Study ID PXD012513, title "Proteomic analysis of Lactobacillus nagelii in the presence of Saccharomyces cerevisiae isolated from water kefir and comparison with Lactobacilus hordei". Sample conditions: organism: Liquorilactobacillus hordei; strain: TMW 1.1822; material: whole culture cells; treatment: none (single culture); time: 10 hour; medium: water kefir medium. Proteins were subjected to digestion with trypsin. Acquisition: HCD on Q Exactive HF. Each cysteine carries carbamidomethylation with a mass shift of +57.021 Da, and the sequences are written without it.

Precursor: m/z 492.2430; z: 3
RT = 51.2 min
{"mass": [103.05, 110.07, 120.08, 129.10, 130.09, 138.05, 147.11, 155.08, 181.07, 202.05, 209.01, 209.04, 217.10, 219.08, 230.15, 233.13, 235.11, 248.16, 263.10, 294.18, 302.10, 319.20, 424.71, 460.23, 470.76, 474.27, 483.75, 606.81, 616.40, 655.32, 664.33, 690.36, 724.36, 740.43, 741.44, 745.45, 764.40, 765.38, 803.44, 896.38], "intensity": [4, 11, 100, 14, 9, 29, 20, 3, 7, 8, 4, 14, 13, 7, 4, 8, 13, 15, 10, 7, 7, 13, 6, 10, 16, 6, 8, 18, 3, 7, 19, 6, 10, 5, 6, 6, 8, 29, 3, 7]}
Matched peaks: y1+ 147.11 | y2+ 248.16 | y3+ 319.20 | y6+ 616.40 | y7+ 745.45 | y11++ 606.81 | y12++ 664.33 | b2+ 263.10 | y1-H2O+ 129.10 | y1-NH3+ 130.09 | y2-H2O+ 230.15 | y12-H2O++ 655.32 | a2+ 235.11 | immonium H 110.07 | immonium F 120.08
Suggested sequence: FDSNEHELAIATK
Probability: 0.99
Modified residues: none | Theoretical neutral mass: 1473.7100 Da | Mass error: -1.9 ppm | Matched intensity: 53% | Backbone bonds with an ion: 7 of 12 | Species: Liquorilactobacillus hordei | Neutral mass: 1473.707 Da | Order taken from the database: S3-H6, L8-I10